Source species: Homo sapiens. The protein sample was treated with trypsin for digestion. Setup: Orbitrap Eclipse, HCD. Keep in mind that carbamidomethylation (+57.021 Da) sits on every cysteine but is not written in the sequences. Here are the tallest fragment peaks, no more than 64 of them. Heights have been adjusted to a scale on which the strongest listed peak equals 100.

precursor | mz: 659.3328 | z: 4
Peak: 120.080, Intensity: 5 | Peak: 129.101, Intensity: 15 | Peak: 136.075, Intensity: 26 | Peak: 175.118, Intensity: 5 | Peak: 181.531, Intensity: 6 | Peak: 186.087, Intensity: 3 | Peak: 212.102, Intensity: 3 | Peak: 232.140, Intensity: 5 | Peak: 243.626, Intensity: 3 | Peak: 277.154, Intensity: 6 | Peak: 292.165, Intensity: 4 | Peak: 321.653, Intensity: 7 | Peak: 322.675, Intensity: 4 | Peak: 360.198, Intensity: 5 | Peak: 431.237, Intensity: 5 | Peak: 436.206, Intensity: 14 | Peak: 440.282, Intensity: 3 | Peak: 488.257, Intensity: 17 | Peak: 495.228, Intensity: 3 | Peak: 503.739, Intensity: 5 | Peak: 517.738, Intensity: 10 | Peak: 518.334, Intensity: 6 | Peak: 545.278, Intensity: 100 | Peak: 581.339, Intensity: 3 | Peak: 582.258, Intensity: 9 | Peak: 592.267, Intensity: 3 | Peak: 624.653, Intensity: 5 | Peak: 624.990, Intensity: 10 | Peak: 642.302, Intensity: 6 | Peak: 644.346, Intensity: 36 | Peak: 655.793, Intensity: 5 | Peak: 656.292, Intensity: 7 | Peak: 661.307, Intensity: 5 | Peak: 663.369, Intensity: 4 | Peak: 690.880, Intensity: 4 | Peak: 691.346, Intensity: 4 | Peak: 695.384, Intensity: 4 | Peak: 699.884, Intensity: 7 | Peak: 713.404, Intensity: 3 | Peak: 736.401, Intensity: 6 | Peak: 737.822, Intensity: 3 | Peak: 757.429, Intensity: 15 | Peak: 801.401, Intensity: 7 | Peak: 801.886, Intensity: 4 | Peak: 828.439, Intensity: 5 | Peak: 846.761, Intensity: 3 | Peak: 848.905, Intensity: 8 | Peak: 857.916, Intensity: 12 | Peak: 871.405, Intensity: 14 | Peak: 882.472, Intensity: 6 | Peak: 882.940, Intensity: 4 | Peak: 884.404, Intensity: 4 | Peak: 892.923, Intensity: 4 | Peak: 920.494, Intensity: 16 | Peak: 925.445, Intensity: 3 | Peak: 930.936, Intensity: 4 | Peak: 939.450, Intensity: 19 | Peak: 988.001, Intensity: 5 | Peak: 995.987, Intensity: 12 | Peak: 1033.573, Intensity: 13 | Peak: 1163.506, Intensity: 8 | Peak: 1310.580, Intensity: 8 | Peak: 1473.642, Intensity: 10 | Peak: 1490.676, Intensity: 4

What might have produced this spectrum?
PPGPHSSPNYEFYKLYLVGGAQGR [firm]

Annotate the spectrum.
120.08	imm(F)
136.08	imm(Y)
175.12	y1
186.09	int QG
212.10	int PN
232.14	y2
243.63	b5^2
277.15	int LY
292.17	int YK
321.65	b7-H2O^2
322.68	y7^2
360.20	y3
431.24	y4
436.21	b9^2
488.26	y5
517.74	b10^2
518.33	int KLYL
545.28	y6
581.34	y11^2
582.26	b11^2
642.30	b7-H2O
644.35	y7
655.79	b12^2
656.29	b12^2 13C
736.40	y13^2
757.43	y8
848.91	b15-H2O^2
857.92	b15^2
871.41	b9
920.49	y9
930.94	b16-NH3^2
939.45	b16^2
988.00	y17^2
995.99	b17^2
1033.57	y10
1163.51	b11
1310.58	b12
1473.64	b13